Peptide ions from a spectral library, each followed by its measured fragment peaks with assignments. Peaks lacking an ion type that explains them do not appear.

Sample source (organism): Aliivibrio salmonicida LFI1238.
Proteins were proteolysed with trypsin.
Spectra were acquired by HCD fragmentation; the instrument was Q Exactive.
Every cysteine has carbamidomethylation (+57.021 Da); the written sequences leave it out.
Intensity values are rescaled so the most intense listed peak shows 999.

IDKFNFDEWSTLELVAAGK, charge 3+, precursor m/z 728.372
```
159.0915 (999) (imm(W)),
161.0919 (25) (int ST-CO),
171.0762 (44) (int ST-H2O),
171.1127 (44) (int VA),
185.1646 (43) (int LV-CO),
186.1236 (82) (y(2)-H2O),
187.1078 (32) (y(2)-NH3),
187.1439 (155) (int TL-CO),
189.0866 (28) (int ST),
197.1284 (55) (int TL-H2O),
201.1232 (74) (a(2)),
204.1341 (310) (y(2)),
213.1594 (50) (int LV),
215.1388 (170) (int TL),
217.0816 (35) (int DE-CO),
229.1181 (76) (b(2)),
234.1234 (52) (int FN-CO),
235.1076 (25) (int FD-CO),
243.1337 (186) (int LE),
244.1281 (82) (b(4)-NH3++),
245.0766 (72) (int DE),
262.1182 (130) (int FN),
263.1022 (57) (int FD),
275.1710 (337) (y(3)),
284.1965 (55) (int LVA),
298.1184 (40) (int EW-H2O),
316.1294 (26) (int EW),
324.1913 (46) (int ELV-H2O),
326.1704 (29) (int TLE-H2O),
339.2027 (31) (b(3)-H2O),
342.2020 (47) (int ELV),
344.1808 (53) (int TLE),
346.2081 (559) (y(4)),
356.2175 (63) (int LEL),
357.2124 (57) (b(3)),
377.1452 (30) (int NFD),
392.1424 (38) (int FDE),
413.2382 (40) (int ELVA),
431.1553 (29) (int DEW),
431.2129 (52) (int STLE),
445.2763 (296) (y(5)),
457.2636 (38) (int TLEL),
486.2718 (36) (b(4)-H2O),
504.2820 (66) (b(4)),
505.2419 (26) (int DKFN),
506.1861 (30) (int NFDE),
524.2131 (28) (int FNFD),
558.3605 (293) (y(6)),
601.2988 (30) (b(5)-NH3),
618.3245 (57) (b(5)),
669.3929 (67) (y(7)-H2O),
687.4030 (470) (y(7)),
765.3926 (63) (b(6)),
800.4867 (245) (y(8)),
863.3973 (26) (b(7)-NH3),
880.4210 (72) (b(7)),
901.5346 (220) (y(9)),
988.5664 (229) (y(10)),
992.4395 (37) (b(8)-NH3),
1009.4621 (145) (b(8)),
1174.6517 (37) (y(11)),
1195.5374 (36) (b(9))
```
Assignment confidence: high, 99%

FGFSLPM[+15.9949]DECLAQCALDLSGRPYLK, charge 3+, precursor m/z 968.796
```
201.1234 (135) (int SL),
205.0973 (467) (b(2)),
207.1128 (90) (int FS-CO),
217.0976 (83) (int FS-H2O),
235.1077 (190) (int FS),
245.0955 (288) (int PM[+15.9949]),
260.1966 (97) (y(2)),
261.1240 (89) (int PY),
274.1186 (406) (int GFS-H2O),
292.1292 (318) (int GFS),
324.1713 (82) (a(3)),
352.1655 (250) (b(3)),
360.1216 (335) (int PM[+15.9949]D),
374.2079 (62) (int PYL),
405.2133 (223) (int GFSL),
411.2039 (85) (a(4)),
421.1875 (495) (b(4)-H2O),
439.1978 (270) (b(4)),
467.2801 (99) (y(8)++),
489.1656 (340) (int PM[+15.9949]DE),
520.3129 (366) (y(4)),
524.2875 (329) (a(5)),
534.2715 (135) (b(5)-H2O),
552.2817 (143) (b(5)),
649.1945 (140) (int PM[+15.9949]DEC),
733.4355 (250) (y(6)),
762.2793 (148) (int PM[+15.9949]DECL),
820.4682 (540) (y(7)),
932.9734 (60) (y(16)++),
933.5534 (648) (y(8)),
997.4974 (153) (y(17)++),
1048.5790 (557) (y(9)),
1055.0093 (159) (y(18)++),
1145.0548 (999) (y(20)-CH4SO++),
1161.6643 (339) (y(10)),
1168.0542 (80) (y(20)-H2O++),
1168.5449 (145) (y(20)-NH3++),
1177.0540 (948) (y(20)++),
1232.7040 (302) (y(11)),
1375.7020 (75) (y(12)-NH3),
1392.7327 (404) (y(12)),
1503.7667 (130) (y(13)-NH3),
1520.7957 (245) (y(13)),
1591.8280 (402) (y(14)),
1704.9098 (127) (y(15)),
1864.9464 (103) (y(16))
```
Assignment confidence: high, 99%

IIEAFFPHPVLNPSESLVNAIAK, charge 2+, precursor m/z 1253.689
```
185.1285 (99) (int AI),
186.0871 (191) (int NA),
197.1285 (201) (int PV),
199.1804 (661) (a(2)),
200.1392 (138) (y(2)-H2O),
201.0870 (132) (int EA),
201.1234 (130) (y(2)-NH3),
207.1240 (364) (int PH-CO),
214.1185 (148) (int VN),
218.1498 (660) (y(2)),
227.1753 (610) (b(2)),
235.1189 (930) (int PH),
243.1337 (209) (int IE),
285.1554 (205) (int VNA),
295.1440 (93) (int FF),
296.1240 (122) (int PSE-H2O),
299.1712 (234) (int NAI),
314.1343 (97) (int PSE),
314.1708 (338) (int IEA),
331.2338 (376) (y(3)),
348.1547 (283) (int EAF),
356.2177 (402) (b(3)),
366.1804 (154) (int AFF),
382.1879 (157) (int FPH),
401.1669 (162) (int PSES),
402.2708 (321) (y(4)),
424.2551 (255) (int PVLN),
427.2550 (643) (b(4)),
431.2398 (112) (int PHPV),
461.2394 (469) (int IEAF),
495.2237 (159) (int EAFF),
499.2877 (93) (y(5)-NH3),
516.3140 (535) (y(5)),
544.3245 (127) (int PHPVL),
546.3287 (201) (a(5)),
574.3240 (357) (b(5)),
613.3183 (97) (int PSESLV),
615.3826 (216) (y(6)),
658.3671 (218) (int PHPVLN),
721.3915 (246) (b(6)),
776.4414 (147) (y(15)++),
815.4965 (164) (y(8)),
835.9642 (92) (y(16)-H2O++),
844.9698 (102) (y(16)++),
880.9534 (147) (b(16)-H2O++),
881.4545 (184) (b(16)-NH3++),
893.4962 (217) (y(17)++),
927.5103 (122) (y(9)-NH3),
937.4953 (106) (b(8)-H2O),
955.5040 (381) (b(8)),
967.0389 (96) (y(18)++),
1088.5762 (141) (b(20)++),
1089.0771 (261) (b(20)++ 13C),
1123.6290 (92) (a(10)),
1128.6263 (497) (y(11)),
1151.6251 (223) (b(10)),
1242.6718 (261) (y(12)),
1264.7097 (222) (b(11)),
1355.7537 (207) (y(13)),
1378.7522 (579) (b(12)),
1551.8754 (999) (y(15)),
1688.9342 (152) (y(16)),
1691.8767 (150) (b(15)),
1760.9082 (100) (b(16)-H2O),
1778.9202 (90) (b(16)),
1779.9122 (115) (b(16) 13C),
1785.9855 (611) (y(17)),
1891.9924 (116) (b(17)),
1991.0702 (178) (b(18))
```
Assignment confidence: high, 99%

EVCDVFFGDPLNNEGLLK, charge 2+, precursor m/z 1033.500
```
147.1129 (98) (y(1)),
183.1489 (45) (int PL-CO),
187.1076 (30) (int DV-CO),
201.1234 (181) (a(2)),
211.1077 (155) (b(2)-H2O),
211.1439 (41) (int PL),
215.1027 (35) (int DV),
219.1493 (36) (int VF-CO),
228.1341 (43) (int LN),
229.1184 (124) (b(2)),
244.0929 (36) (int NE),
247.1447 (55) (int VF),
248.0702 (53) (int CD-CO),
260.1064 (35) (int VC),
260.1967 (95) (y(2)),
267.1487 (47) (int FF-CO),
276.0649 (740) (int CD),
295.1435 (60) (int FF),
300.1554 (26) (int EGL),
301.1141 (37) (int NEG),
325.1868 (81) (int PLN),
362.1698 (47) (int DVF),
371.1384 (289) (b(3)-H2O),
373.2806 (29) (y(3)),
375.1332 (584) (int VCD),
389.1484 (72) (b(3)),
414.1995 (31) (int NEGL),
430.3025 (175) (y(4)),
439.2298 (53) (int PLNN),
467.1937 (45) (int FFGD),
474.2015 (30) (int VCDV),
486.1655 (549) (b(4)-H2O),
504.1758 (394) (b(4)),
522.2037 (64) (int CDVF),
559.3453 (94) (y(5)),
568.2745 (70) (int PLNNE),
575.2504 (106) (a(5)),
585.2340 (157) (b(5)-H2O),
603.2446 (154) (b(5)),
625.2950 (33) (int PLNNEG),
656.3613 (26) (y(6)-NH3),
673.3875 (153) (y(6)),
750.3170 (52) (b(6)),
787.4311 (134) (y(7)),
979.5552 (34) (y(9)-H2O),
980.5420 (108) (y(9)-NH3),
997.5681 (999) (y(9)),
1112.5956 (117) (y(10)),
1152.5889 (37) (y(11)-NH3),
1169.6179 (463) (y(11)),
1299.6533 (42) (y(12)-NH3),
1316.6858 (388) (y(12)),
1446.7258 (44) (y(13)-NH3),
1463.7561 (326) (y(13)),
1562.8231 (41) (y(14))
```
Assignment confidence: high, 99%

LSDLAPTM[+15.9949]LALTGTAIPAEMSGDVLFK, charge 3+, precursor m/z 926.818
```
197.1286 (35) (int LT-H2O),
201.1234 (89) (b(2)),
211.1439 (31) (int IP),
215.1390 (47) (int LT),
229.1185 (43) (int DL),
260.0879 (32) (int SGD),
270.1449 (31) (int APT),
294.1813 (135) (y(2)),
298.1398 (369) (b(3)-H2O),
300.1561 (57) (int DLA),
316.1504 (339) (b(3)),
328.1330 (50) (int PTM[+15.9949]-H2O),
331.1610 (28) (int TGTA),
332.1638 (32) (int M[+15.9949]LA),
346.1432 (88) (int PTM[+15.9949]),
387.1875 (292) (int SDLA),
401.2399 (88) (a(4)),
407.2652 (78) (y(3)),
429.1800 (109) (int PAEM),
429.2340 (68) (b(4)),
459.2276 (110) (int PTM[+15.9949]L),
472.2768 (118) (a(5)),
482.2618 (68) (b(5)-H2O),
500.2723 (270) (b(5)),
506.3343 (121) (y(4)),
516.2139 (41) (int PAEMS),
530.2657 (171) (int PTM[+15.9949]LA),
597.2974 (220) (y(11)++),
643.3478 (135) (int PTM[+15.9949]LAL),
678.3818 (98) (y(6)),
765.4099 (134) (y(7)),
845.4042 (42) (b(8)),
896.4540 (122) (y(8)),
958.4907 (38) (b(9)),
1011.5206 (29) (b(10)-H2O),
1025.4971 (142) (y(9)),
1029.5311 (86) (b(10)),
1096.5342 (117) (y(10)),
1142.6101 (98) (b(11)),
1175.5780 (36) (y(11)-H2O),
1193.5879 (999) (y(11)),
1306.6715 (63) (y(12))
```
Assignment confidence: high, 99%